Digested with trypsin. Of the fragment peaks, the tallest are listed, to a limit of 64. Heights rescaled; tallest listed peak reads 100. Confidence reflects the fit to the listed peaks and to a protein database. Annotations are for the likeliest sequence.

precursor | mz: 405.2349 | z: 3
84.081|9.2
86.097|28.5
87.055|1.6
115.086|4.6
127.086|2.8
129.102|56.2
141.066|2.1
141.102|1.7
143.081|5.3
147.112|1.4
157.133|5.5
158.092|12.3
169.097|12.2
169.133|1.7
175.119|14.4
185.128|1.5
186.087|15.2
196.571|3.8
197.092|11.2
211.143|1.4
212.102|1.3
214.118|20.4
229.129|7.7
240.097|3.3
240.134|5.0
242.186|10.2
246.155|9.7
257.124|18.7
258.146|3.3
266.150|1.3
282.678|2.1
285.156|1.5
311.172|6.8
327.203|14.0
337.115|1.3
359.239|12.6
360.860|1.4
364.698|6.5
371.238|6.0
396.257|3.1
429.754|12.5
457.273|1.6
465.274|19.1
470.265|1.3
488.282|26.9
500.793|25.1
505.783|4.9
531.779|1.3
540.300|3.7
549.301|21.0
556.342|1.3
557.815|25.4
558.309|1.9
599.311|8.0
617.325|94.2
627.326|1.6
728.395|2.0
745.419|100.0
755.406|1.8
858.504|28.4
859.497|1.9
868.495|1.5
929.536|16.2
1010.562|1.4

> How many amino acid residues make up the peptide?
The peptide is 11 residues long.

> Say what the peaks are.
84.081 (imm(K-NH3)); 86.097 (imm(L/I)); 87.055 (imm(N)); 115.086 (internal AA-CO); 143.081 (internal AA); 157.133 (internal AL-CO); 158.092 (y1-NH3); 175.119 (y1); 185.128 (internal AL); 186.087 (internal NA); 197.092 (b2-NH3); 214.118 (b2); 229.129 (y2-NH3); 240.134 (internal KE-H2O); 242.186 (internal LK); 246.155 (y2); 257.124 (internal NAA); 258.146 (internal KE); 285.156 (b3); 359.239 (y3); 364.698 (y6-NH3^2); 429.754 (y7^2); 465.274 (y8^2); 488.282 (y4); 500.793 (y9^2); 549.301 (y10-NH3^2); 557.815 (y10^2); 599.311 (y5-H2O); 617.325 (y5); 728.395 (y6-NH3); 745.419 (y6); 858.504 (y7); 929.536 (y8)

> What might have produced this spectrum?
VNAALKEEIAR (confident, 99%)